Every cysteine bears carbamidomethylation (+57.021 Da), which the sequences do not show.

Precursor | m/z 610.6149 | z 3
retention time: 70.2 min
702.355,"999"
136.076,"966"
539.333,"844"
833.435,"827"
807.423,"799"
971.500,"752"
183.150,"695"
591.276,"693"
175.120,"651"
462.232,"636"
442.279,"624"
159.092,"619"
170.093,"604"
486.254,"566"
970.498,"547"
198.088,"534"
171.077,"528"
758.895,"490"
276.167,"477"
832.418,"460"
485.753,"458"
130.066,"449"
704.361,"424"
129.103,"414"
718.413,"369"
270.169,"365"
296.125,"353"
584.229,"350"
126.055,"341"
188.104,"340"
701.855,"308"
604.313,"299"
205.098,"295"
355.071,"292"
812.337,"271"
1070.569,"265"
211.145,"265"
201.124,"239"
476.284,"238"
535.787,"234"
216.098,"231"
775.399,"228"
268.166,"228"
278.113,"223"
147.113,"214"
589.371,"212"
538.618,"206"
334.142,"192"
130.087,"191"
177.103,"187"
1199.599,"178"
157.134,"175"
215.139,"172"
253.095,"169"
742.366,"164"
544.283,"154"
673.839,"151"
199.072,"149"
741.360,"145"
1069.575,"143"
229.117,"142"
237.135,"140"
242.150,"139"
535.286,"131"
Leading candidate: PENQDIDWGALEGETR
Certainty: 0.99
Other contenders: none found
Mods: none | Theoretical neutral mass: 1828.8228 Da | Mass error: +0.1 ppm | Explained intensity: 20% | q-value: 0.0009 | Protein match: Plastin-2 (LCP1, P13796) | Position in protein: 380-395 | Taxon: Homo sapiens | Observed mass: 1828.823 Da | Order not shown by the fragments: P1-D5, I6-D7, G13-E14
Matched peaks: y1 at 175.120; y2 at 276.167; y4 at 462.232; y5 at 591.276; y6 at 704.361; y7 at 775.399; y8 at 832.418; b5 at 584.229; b7 at 812.337; imm(W) at 159.092

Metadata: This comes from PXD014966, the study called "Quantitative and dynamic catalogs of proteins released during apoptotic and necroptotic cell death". Origin (species): Homo sapiens. Recorded for this sample: time: 7 h; method: label-free. The protease used was trypsin. Method used for fragmentation: HCD.